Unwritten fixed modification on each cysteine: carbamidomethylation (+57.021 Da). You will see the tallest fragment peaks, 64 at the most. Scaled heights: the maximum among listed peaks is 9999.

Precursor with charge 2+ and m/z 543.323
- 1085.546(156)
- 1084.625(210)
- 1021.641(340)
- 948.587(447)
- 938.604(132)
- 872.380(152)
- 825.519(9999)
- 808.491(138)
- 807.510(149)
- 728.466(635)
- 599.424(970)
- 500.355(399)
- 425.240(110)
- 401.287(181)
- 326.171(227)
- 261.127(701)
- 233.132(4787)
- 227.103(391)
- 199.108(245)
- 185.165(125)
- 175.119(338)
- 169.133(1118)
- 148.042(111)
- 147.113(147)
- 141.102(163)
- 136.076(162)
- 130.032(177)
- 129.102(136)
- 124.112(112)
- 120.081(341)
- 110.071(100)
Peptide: M[+15.9949]LPEVVLLR - 99%
PTMs: oxidation on M1 | Formula: C49H88N12O13S | Share of listed intensity explained: 83% | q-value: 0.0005 | Observed mass: 1084.631 Da
Fragment assignments: y1 at 175.119 | y3 at 401.287 | y4 at 500.355 | y5 at 599.424 | y6 at 728.466 | y7 at 825.519 | y8 at 938.604 | b2 at 261.127 | y7-H2O at 807.510 | y7-NH3 at 808.491 | a2 at 233.132 | internal-PE-CO at 199.108 | internal-PE at 227.103 | internal-PEV at 326.171 | internal-PEVV at 425.240

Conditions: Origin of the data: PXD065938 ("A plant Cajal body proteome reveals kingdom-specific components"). The sample material stems from Nicotiana benthamiana. The sample: material: leaf nuclear fractions and isolated Cajal bodies; extract: fluorescence-activated sorted nuclei and particles, crosslink reversed; method: label-free, Orbitrap Exploris 480, top20 HCD; pooled peak list. Peptides were produced with trypsin as the protease. Fragment m/z values are singly charged equivalents where a charge could be assigned, and as recorded otherwise.